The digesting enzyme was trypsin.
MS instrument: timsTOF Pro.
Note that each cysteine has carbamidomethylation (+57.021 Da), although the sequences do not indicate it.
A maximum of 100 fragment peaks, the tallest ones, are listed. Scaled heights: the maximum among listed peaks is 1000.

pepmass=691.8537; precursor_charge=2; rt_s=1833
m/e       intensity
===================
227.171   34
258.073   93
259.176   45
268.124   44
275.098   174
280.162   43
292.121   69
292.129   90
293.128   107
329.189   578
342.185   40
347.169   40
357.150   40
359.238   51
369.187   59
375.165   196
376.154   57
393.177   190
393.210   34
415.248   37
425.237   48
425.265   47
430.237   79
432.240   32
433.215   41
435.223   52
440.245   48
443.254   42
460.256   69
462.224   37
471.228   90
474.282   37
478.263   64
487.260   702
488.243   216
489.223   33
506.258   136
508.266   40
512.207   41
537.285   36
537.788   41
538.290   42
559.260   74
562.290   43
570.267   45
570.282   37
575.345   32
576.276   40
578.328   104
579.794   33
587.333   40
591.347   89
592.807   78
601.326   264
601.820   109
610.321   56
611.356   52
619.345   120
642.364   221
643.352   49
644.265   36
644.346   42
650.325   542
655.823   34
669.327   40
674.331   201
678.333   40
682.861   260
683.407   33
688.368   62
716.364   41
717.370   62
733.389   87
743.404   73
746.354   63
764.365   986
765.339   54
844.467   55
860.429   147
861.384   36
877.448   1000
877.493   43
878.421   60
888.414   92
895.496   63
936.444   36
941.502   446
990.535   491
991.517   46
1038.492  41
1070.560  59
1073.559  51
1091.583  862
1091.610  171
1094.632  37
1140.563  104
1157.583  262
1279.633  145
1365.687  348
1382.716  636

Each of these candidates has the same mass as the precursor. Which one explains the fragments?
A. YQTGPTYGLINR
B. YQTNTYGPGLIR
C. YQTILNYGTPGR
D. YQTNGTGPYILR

C - YQTILNYGTPGR. Matches (b and y ions) = 5 for A, 5 for B, 14 for C and 5 for D.

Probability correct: 99%
Annotation: 329.19: y3, 430.24: y4, 487.26: y5, 650.33: y6, 764.37: y7, 877.45: y8, 990.54: y9, 1091.58: y10, 610.32: y11++, 292.13: b2, 393.18: b3, 506.26: b4, 619.35: b5, 733.39: b6, 746.35: y7-H2O, 860.43: y8-NH3, 1073.56: y10-H2O, 537.29: y10-H2O++, 537.79: y10-NH3++, 275.10: b2-NH3, 375.17: b3-H2O, 376.15: b3-NH3, 488.24: b4-H2O, 601.33: b5-H2O, 716.36: b6-NH3, 936.44: b8-NH3, 478.26: a4, 591.35: a5, 538.29: y10-NH3++ iso1